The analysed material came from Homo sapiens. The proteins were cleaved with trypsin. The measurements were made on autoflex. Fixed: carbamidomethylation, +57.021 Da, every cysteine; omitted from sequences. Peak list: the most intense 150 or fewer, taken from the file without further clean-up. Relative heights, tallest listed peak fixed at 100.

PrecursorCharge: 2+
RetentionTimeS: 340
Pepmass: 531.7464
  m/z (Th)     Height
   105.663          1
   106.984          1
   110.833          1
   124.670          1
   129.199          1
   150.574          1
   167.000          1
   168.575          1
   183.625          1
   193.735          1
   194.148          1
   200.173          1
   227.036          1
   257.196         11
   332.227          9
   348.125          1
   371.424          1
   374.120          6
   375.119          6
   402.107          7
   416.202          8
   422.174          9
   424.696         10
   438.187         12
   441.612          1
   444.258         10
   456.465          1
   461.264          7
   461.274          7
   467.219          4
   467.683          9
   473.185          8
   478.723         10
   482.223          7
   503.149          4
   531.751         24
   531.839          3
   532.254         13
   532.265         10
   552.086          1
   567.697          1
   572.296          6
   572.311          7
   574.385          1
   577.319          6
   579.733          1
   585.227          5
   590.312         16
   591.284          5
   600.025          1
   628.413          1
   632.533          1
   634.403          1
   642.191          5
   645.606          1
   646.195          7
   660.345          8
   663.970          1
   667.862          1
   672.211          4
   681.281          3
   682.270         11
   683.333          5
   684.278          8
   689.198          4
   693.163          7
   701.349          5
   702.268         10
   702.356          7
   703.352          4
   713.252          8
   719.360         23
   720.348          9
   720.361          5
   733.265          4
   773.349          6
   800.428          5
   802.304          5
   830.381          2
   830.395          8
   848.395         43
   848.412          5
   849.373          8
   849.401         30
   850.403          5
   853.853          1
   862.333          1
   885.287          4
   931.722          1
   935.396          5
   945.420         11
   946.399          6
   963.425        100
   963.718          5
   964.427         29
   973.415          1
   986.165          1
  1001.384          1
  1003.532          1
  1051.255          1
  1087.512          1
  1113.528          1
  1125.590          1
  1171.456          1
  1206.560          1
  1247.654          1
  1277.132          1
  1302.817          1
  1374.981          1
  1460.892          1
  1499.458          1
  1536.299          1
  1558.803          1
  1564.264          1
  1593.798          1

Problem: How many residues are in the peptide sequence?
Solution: It contains 9 residues.

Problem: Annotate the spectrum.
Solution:
332.227	y3 +GKK
461.274	y4 +E
590.312	y5 +E
719.360	y6 +E
848.395	y7 +E
424.696	y7++
963.425	y8 +D
482.223	y8++
473.185	b4
257.196	y2-H2O
572.296	y5-H2O
701.349	y6-H2O
830.395	y7-H2O
945.420	y8-H2O
946.399	y8-NH3
713.252	b6-H2O
531.751	precursor++
374.120	DEE internal
532.254	precursor++ 13C
720.361	y6 13C
849.401	y7 13C
850.403	y7 13C2
964.427	y8 13C

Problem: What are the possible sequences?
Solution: VDEEEEGKK (confidence 99%)

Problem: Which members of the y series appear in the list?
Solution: y3, y4, y5, y6, y7 and y8.

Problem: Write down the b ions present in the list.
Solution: b4.

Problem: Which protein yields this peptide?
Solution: Protein phosphatase 1 regulatory subunit 12A (PPP1R12A, O14974), residues 342 to 350.

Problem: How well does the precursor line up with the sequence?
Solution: Computed m/z 531.7511, giving -8.9 ppm error.